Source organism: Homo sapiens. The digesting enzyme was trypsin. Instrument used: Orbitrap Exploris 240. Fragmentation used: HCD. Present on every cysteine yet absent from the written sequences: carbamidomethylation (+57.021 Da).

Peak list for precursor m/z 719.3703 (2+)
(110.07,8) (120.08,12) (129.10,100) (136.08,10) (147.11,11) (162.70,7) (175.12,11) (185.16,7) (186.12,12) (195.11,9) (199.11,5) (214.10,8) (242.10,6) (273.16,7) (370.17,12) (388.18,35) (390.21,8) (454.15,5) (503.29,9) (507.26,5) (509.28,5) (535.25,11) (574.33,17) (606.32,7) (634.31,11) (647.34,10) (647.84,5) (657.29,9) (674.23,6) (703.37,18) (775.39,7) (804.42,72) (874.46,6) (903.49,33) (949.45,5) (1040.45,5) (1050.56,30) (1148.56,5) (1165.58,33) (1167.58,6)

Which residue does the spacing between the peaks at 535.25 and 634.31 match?
Peak-to-peak difference 99.06; matches valine (V), residue mass 99.07.

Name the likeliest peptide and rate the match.
1. SGKDFVTEALQSR [secure]

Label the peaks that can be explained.
F immonium at 120.08, y(1) at 175.12, GK internal at 186.12, b(3) at 273.16, b(4)-18 at 370.17, b(4) at 388.18, y(3) at 390.21, y(4) at 503.29, a(5) at 507.26, b(5) at 535.25, y(5) at 574.33, b(6) at 634.31, y(11)^2 at 647.34, y(6) at 703.37, y(7) at 804.42, y(8) at 903.49, y(9) at 1050.56, y(10)-17 at 1148.56, y(10) at 1165.58